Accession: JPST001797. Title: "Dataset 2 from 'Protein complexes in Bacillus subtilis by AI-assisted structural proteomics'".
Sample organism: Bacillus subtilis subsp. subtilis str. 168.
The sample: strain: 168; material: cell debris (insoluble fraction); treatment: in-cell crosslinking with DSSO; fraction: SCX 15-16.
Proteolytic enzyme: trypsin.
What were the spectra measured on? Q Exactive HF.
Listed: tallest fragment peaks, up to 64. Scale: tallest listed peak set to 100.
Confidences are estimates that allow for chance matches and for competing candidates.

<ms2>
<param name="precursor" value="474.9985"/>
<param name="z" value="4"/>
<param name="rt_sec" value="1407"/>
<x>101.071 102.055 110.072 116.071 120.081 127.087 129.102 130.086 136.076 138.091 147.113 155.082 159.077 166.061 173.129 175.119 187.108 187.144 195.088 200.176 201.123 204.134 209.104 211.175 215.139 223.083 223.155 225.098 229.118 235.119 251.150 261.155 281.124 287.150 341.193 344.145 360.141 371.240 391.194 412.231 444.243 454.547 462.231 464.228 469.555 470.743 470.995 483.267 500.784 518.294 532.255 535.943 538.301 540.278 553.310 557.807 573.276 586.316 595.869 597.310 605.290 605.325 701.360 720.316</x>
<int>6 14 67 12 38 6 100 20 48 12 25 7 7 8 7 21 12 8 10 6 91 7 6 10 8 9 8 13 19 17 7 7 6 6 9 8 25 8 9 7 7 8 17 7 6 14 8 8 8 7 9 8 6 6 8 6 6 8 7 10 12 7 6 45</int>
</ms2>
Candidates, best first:
#1 YKPHFTIINGENAAHGK 99%
Modified residues: none
Chemical formula: C86H129N25O24
Calculated mass: 1895.9642 Da
Error: +0.3 ppm
Intensity explained: 45%
Cleavages seen: 11 of 16
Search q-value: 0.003
From protein: 2',3'-cyclic-nucleotide 2'-phosphodiesterase (ymdB, O31775)
Location: 29-45
Protein's organism: Bacillus subtilis
Neutral mass: 1895.965 Da
Residues the ladder does not order: Y1-K2, P3-I7
Identified fragments: E immonium (102.055); H immonium (110.072); F immonium (120.081); y1-H2O+ (129.102); y1-NH3+ (130.086); Y immonium (136.076); y1+ (147.113); y2-NH3+ (187.108); y2+ (204.134); y3+ (341.193); y4+ (412.231); b7++ (444.243); parent-NH3++++ (470.743); parent-NH3++++ isotope (470.995); y5+ (483.267); b8++ (500.784); y15+++ (535.943); b9++ (557.807); b10++ (586.316); y6+ (597.310)